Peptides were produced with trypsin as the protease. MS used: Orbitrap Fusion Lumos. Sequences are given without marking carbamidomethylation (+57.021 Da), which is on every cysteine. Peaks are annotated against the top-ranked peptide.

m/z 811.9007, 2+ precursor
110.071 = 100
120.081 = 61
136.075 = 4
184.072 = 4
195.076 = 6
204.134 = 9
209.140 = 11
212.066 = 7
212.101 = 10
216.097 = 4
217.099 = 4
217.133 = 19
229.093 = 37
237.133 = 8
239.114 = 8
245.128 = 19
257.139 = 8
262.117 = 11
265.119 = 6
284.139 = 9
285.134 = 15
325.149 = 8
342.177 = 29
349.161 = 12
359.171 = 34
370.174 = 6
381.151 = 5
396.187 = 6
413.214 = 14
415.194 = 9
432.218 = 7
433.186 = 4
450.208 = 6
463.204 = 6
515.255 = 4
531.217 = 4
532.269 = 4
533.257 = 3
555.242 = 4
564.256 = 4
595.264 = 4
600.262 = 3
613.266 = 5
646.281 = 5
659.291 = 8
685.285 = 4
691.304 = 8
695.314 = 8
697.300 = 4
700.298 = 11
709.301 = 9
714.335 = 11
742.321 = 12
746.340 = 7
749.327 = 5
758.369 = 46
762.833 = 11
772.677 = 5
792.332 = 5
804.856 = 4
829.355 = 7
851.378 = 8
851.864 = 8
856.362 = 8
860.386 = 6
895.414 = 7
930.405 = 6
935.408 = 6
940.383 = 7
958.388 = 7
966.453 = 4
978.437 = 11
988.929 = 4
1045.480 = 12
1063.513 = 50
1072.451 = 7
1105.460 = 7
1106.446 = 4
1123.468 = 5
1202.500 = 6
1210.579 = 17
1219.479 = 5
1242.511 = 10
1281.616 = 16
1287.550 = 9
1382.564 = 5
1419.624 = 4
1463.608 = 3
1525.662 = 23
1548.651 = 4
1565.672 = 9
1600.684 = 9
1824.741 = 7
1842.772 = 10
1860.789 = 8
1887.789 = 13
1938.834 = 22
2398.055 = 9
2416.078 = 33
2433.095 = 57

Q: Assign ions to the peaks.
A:
110.071	imm(H)
120.081	imm(F)
1063.513	y10
758.369	y7
229.093	b2
342.177	b3
1210.579	y11
1281.616	y12
413.214	b4
204.134	y2
325.149	b3-NH3
212.066	b2-NH3
895.414	y8
396.187	b4-NH3
966.453	y9
555.242	PQDVD internal
532.269	y10 2+
533.257	y5

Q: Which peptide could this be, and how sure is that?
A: NNLAFPAHPQDVDGK, 0.99

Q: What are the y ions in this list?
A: y2, y5, y7, y8, y9, y10, y11 and y12.